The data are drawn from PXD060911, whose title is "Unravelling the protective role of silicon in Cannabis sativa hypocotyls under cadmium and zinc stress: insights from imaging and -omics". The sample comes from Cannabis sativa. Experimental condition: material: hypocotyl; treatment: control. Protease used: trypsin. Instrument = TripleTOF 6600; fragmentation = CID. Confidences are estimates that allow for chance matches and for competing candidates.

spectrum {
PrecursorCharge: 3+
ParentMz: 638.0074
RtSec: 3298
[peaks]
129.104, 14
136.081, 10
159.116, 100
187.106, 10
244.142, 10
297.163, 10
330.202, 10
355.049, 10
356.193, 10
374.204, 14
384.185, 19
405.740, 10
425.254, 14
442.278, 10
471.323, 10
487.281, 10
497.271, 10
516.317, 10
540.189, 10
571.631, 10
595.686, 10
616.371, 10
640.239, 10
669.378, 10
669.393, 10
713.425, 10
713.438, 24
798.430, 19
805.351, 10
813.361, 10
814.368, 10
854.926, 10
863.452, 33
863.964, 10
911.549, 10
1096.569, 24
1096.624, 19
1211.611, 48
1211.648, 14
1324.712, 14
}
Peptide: SVGGSSLLDGQIELMLHR (0.90)
Modified residues: none; Molecular formula: C81H138N24O27S; Calculated monoisotopic mass: 1910.9884 Da; Precursor mass error: +6.3 ppm; Bond coverage: 8 of 17; Precursor neutral mass: 1911.000 Da; Residues the ladder does not order: S1-V2, G3-L7, G10-Q11, L14-M15, L16-R18
Interpreted peaks: {"a2+": 159.116, "b2+": 187.106, "y3+": 425.254, "y5+": 669.393, "y6+": 798.430, "y16-NH3++": 854.926, "y16++": 863.452, "y16++ M+1": 863.964, "y7+": 911.549, "y9+": 1096.569, "y10+": 1211.611, "y11+": 1324.712}